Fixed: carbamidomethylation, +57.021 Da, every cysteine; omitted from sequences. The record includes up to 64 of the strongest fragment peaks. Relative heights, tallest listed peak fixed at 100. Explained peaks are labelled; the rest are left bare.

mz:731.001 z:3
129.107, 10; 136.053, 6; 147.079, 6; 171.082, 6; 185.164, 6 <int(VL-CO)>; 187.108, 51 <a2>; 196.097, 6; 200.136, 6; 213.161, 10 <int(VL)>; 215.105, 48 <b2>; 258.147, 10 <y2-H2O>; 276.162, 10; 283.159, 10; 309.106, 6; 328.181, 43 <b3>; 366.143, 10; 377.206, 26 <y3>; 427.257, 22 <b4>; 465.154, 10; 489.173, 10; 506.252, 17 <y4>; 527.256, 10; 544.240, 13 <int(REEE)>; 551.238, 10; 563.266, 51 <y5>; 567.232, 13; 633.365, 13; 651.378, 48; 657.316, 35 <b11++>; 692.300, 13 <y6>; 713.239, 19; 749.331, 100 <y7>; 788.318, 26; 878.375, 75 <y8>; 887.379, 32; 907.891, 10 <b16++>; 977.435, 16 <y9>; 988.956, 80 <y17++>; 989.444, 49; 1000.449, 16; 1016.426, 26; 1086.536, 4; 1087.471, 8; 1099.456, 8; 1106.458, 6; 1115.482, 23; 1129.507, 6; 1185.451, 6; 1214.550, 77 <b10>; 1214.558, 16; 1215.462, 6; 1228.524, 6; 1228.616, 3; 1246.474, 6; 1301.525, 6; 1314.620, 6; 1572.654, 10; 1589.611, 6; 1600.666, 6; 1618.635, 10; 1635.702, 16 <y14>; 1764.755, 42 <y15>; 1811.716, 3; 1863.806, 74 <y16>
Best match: DVLVEDREEEVEGEGETEK
Confidence in the match: confident, 99%
Mods: none
Molecular formula: C89H143N23O41
Explained intensity: 62%
Bonds covered: 11 of 18
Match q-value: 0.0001
Neutral mass: 2189.981 Da

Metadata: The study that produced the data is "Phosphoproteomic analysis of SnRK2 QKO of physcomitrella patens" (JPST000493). Conditions of this sample: organism: Physcomitrella patens. Digestion enzyme: trypsin. The mass spectrometer used for acquisition was TripleTOF 5600.